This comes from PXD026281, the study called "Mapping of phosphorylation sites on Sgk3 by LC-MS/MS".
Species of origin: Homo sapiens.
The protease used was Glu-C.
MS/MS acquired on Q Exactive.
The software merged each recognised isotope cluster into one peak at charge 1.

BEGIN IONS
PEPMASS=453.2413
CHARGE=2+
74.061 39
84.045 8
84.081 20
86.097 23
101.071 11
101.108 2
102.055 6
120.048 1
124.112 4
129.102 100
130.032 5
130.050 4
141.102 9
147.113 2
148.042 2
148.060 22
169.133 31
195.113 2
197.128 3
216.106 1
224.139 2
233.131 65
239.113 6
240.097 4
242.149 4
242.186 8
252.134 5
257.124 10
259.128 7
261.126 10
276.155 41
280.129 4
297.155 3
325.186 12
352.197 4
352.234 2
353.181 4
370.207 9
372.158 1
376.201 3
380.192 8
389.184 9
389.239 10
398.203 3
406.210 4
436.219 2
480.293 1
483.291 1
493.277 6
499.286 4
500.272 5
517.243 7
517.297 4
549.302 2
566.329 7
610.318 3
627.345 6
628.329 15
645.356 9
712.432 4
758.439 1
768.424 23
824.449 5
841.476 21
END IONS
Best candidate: M(+15.99)IQQIKE
How sure: very high, 99%
Competing matches: none
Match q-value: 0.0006
Source protein: T-complex protein 1 subunit epsilon (CCT5, P48643)
Position in protein: 288-294
Species: Homo sapiens
Stretches of unproven order: none
Fragment ions: 148.060 y1; 276.155 y2; 389.239 y3; 517.297 y4; 645.356 y5; 758.439 y6; 261.126 b2; 389.184 b3; 517.243 b4; 130.050 y1-H2O; 259.128 y2-NH3; 499.286 y4-H2O; 500.272 y4-NH3; 627.345 y5-H2O; 628.329 y5-NH3; 197.128 b2-CH4SO; 325.186 b3-CH4SO; 372.158 b3-NH3; 566.329 b5-CH4SO; 120.048 a1; 233.131 a2; 370.207 int IQQ; 483.291 int IQQI; 84.045 imm. E-H2O; 84.081 imm. K-NH3; 86.097 imm. L/I; 101.071 imm. Q; 101.108 imm. K; 102.055 imm. E